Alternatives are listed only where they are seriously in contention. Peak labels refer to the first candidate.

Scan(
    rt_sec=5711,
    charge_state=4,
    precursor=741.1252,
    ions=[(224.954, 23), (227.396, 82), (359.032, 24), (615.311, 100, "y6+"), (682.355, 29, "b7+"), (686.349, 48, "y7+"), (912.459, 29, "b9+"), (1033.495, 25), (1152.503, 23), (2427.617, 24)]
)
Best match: THASTIAVMPVPHDEVSAYGVIAPQGEGK
Posterior probability: 60%
Close rivals: none in contention

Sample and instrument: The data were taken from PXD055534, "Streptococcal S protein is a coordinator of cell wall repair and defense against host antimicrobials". Derived from Streptococcus pneumoniae D39. Experimental condition: strain: D39; material: cell lysate; medium: C+Y medium; time: exponential phase (OD600 0.2); extract: GFP-Trap pull-down. Cleaved with trypsin. Acquisition was done on Orbitrap Exploris 480.